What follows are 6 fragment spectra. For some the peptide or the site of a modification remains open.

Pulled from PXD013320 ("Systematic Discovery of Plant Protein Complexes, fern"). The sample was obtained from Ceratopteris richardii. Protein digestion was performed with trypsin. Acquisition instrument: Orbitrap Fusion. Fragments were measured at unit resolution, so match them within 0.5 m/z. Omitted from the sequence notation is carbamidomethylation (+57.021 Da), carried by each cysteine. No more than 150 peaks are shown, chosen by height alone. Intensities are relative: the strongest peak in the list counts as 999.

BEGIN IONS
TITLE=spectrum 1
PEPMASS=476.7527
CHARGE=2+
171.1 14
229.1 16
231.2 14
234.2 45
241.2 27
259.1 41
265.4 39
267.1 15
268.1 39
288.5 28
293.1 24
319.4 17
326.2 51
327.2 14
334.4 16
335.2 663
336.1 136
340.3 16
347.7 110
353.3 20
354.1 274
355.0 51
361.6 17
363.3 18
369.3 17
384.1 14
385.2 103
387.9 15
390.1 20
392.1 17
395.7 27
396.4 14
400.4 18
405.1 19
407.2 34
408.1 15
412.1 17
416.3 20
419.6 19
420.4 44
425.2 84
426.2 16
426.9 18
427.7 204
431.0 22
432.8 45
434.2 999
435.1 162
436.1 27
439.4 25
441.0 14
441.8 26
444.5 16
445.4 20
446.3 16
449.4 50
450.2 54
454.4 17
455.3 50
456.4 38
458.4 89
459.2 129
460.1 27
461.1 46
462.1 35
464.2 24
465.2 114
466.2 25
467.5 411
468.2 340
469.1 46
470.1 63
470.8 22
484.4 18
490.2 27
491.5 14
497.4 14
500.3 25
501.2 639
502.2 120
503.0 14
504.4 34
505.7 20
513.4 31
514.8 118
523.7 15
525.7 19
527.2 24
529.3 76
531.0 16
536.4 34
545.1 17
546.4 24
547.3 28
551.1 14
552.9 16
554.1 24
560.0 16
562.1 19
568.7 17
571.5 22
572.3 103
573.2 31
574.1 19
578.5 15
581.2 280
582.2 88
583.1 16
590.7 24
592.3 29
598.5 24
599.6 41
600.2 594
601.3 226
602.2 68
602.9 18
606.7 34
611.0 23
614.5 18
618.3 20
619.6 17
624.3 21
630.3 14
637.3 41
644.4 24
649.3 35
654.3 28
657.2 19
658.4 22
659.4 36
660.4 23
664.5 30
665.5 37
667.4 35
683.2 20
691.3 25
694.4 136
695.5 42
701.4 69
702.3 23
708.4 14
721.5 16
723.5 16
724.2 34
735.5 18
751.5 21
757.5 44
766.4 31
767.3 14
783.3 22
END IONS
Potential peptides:
1. EELFVTSK: 0.85
PTMs: none; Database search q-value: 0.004; Measured neutral mass: 951.491 Da
Ion assignments: 234.2: y2, 259.1: b2, 335.2: y3, 347.7: y6²⁺, 354.1: b3-H2O, 355.0: b3-H2O+i, 434.2: y4, 435.1: y4+i, 467.5: prec-H2O²⁺, 501.2: b4-H2O, 502.2: b4-H2O+i, 581.2: y5, 582.2: y5+i, 600.2: b5-H2O, 601.3: b5-H2O+i, 618.3: b5, 694.4: y6, 695.5: y6+i, 701.4: b6-H2O, 702.3: b6-H2O+i

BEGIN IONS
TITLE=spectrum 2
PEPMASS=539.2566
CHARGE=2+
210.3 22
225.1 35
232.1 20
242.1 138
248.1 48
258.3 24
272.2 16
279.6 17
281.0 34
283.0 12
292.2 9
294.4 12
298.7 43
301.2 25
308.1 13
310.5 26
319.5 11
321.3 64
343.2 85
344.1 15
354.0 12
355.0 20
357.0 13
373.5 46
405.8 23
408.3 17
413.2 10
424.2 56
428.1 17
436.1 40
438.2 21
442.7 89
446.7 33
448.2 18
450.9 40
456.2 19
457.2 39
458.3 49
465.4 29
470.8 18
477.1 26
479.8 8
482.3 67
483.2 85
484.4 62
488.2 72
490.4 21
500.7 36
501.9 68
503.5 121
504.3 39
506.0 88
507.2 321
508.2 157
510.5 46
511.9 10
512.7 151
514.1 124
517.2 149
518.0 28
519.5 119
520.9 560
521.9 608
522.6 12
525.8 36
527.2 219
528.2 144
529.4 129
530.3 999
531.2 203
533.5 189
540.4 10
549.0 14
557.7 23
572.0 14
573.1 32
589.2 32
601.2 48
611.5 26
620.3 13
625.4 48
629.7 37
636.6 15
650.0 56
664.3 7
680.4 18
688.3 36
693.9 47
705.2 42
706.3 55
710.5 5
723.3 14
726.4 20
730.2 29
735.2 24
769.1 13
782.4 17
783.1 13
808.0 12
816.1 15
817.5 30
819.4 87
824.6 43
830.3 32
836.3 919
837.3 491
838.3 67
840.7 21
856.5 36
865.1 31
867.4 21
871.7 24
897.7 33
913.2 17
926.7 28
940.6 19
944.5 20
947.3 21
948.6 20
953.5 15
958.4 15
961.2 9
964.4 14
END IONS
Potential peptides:
1. IQTDAGEDTK: 0.50
Measured neutral mass: 1076.499 Da
Ion assignments: 225.1: b2-NH3, 242.1: b2, 248.1: y2, 343.2: b3, 458.3: b4, 530.3: prec-H2O²⁺, 735.2: y7, 819.4: y8-NH3, 830.3: b8, 836.3: y8, 837.3: y8+i

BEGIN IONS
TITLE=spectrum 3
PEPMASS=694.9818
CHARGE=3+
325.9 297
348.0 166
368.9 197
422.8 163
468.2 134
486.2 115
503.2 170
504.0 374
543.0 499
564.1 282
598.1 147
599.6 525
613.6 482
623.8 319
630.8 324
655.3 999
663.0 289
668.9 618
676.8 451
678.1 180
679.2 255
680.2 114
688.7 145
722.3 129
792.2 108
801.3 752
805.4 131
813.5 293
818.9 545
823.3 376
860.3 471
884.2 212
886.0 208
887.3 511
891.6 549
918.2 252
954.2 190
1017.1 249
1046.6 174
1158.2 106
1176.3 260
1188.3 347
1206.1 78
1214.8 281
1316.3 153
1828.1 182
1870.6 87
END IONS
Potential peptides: unknown
Measured neutral mass: 2081.924 Da

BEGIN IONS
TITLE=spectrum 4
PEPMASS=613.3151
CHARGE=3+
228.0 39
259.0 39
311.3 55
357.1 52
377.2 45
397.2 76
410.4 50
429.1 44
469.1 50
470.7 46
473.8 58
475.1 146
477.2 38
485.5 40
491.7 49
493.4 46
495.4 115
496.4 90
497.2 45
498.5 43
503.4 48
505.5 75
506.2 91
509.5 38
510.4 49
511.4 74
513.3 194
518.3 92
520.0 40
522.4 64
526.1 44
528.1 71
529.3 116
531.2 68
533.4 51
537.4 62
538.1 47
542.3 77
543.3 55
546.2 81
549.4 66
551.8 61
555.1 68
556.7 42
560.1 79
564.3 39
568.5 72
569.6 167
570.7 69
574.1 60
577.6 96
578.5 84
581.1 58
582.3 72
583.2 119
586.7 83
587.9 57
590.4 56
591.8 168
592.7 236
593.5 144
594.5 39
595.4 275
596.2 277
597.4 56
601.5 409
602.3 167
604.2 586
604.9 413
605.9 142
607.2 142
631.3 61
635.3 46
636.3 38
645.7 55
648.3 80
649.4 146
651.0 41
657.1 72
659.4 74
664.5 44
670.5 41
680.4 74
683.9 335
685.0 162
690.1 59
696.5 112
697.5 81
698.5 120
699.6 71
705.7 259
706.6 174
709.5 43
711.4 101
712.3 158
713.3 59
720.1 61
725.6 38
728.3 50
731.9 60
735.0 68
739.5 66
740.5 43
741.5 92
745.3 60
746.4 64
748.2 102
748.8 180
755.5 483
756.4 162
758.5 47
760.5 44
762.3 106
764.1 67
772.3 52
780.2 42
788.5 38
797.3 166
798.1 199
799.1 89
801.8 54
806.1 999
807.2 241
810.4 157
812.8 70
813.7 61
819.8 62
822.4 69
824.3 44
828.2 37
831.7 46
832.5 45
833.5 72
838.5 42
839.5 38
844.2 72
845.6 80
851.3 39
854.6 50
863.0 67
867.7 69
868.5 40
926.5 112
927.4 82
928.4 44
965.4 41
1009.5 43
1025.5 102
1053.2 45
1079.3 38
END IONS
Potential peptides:
1. IMAQCTAAFSGVKGAVNL: 0.45
2. QAIISSVQTVVDGFCGR isolated at M+1: 0.10
The evidence is split between these peptides.
Measured neutral mass: 1836.923 Da
Ion assignments, assuming the first: 601.5: y6, 604.2: b5, 712.3: b14²⁺, 762.3: y15²⁺

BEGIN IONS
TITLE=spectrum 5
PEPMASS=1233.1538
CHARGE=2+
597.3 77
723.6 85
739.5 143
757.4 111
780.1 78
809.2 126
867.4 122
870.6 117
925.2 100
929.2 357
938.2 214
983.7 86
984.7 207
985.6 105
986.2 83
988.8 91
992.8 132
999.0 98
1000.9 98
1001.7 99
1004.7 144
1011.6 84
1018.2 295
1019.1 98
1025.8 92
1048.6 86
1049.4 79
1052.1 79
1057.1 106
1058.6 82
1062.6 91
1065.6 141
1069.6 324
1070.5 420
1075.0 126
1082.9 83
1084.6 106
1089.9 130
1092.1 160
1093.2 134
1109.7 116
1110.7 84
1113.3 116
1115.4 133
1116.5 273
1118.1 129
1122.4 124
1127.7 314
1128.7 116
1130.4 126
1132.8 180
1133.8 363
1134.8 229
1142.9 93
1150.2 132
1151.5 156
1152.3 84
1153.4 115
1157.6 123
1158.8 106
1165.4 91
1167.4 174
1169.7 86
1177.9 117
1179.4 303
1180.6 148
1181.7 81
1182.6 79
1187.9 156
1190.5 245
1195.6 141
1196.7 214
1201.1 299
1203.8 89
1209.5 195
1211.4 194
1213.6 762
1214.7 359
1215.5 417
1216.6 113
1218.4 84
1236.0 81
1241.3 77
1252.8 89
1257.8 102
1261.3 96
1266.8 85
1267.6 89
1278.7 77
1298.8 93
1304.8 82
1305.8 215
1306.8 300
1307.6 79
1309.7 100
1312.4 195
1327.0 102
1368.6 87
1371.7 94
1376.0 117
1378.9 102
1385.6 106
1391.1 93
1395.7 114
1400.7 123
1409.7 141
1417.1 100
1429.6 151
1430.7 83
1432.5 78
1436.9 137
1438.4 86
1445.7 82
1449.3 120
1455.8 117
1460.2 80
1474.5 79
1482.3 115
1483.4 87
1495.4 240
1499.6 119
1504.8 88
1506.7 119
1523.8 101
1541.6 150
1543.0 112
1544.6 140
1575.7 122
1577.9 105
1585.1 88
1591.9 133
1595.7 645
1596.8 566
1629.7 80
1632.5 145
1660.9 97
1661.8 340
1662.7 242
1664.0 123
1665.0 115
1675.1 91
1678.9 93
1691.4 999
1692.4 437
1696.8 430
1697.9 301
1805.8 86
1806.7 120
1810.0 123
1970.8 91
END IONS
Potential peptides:
1. AVIVSWITPDAVGSPIVYYGTEK: 0.55
Measured neutral mass: 2464.293 Da
Ion assignments: 597.3: y5, 870.6: b8, 1069.6: y9, 1213.6: y11, 1214.7: y11+i, 1252.8: b12, 1309.7: b13, 1595.7: y15, 1596.8: y15+i, 1696.8: y16, 1697.9: y16+i, 1810.0: y17

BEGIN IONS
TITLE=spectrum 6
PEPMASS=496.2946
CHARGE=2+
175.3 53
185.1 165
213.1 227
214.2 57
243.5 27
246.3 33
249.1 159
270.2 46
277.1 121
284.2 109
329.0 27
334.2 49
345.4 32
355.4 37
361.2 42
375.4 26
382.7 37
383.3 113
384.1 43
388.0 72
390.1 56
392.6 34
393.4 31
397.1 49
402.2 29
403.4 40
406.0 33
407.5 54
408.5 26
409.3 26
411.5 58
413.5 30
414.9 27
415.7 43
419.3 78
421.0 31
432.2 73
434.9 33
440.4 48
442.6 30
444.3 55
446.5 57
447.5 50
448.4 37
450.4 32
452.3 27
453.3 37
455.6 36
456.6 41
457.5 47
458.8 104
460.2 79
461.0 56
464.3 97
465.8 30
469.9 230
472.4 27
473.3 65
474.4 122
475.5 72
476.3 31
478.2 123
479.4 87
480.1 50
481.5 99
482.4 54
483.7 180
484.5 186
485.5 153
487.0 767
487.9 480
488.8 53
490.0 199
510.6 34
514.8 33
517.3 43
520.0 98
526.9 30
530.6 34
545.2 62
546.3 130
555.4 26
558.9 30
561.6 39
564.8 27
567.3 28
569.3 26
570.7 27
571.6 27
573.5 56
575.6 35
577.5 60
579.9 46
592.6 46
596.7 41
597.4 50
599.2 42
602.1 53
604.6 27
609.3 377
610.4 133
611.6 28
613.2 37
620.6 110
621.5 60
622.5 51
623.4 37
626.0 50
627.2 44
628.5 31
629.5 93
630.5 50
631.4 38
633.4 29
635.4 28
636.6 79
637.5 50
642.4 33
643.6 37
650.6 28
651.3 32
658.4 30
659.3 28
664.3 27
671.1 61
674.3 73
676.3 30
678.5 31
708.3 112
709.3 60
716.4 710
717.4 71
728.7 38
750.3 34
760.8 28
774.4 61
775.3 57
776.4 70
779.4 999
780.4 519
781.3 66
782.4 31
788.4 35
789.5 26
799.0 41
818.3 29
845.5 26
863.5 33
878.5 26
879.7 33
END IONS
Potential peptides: none found
Measured neutral mass: 990.575 Da